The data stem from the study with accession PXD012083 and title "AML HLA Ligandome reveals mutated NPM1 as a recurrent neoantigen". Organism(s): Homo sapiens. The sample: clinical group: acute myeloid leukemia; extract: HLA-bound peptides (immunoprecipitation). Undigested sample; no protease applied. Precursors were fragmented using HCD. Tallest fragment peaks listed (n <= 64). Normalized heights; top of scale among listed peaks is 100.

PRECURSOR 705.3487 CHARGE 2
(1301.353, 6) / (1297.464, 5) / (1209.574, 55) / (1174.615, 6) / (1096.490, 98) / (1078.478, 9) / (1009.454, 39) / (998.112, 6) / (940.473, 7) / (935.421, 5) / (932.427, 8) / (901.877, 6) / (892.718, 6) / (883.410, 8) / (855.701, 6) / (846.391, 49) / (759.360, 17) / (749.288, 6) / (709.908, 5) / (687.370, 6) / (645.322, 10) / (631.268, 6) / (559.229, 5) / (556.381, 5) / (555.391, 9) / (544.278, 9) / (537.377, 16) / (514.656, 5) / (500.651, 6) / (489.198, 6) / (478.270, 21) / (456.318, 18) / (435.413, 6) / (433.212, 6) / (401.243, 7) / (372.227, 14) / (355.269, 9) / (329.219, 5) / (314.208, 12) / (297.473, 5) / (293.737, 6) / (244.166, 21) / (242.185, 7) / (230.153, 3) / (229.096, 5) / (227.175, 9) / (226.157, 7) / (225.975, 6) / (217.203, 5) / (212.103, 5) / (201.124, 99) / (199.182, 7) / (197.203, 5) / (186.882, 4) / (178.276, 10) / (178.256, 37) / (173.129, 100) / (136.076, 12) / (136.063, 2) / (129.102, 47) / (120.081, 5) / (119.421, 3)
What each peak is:
173.129: a2
201.124: b2
1096.490: y11
1209.574: y12
846.391: y9
129.102: y1-H2O
1009.454: y10
244.166: y2
759.360: y8
372.227: y4
136.076: immonium Y
314.208: b3
645.322: y7
544.278: y6
1078.478: b11-NH3
401.243: b4
226.157: y2-H2O
Proposed peptides: {"TVISYSNTGDGAPK": "99%"}
Formula: C60H96N16O23; Theoretical neutral mass: 1408.6834 Da; Precursor error: -0.4 ppm; Backbone bonds with an ion: 9 of 13; Order taken from the database: T1-V2, G9-D10, G11-A12, P13-K14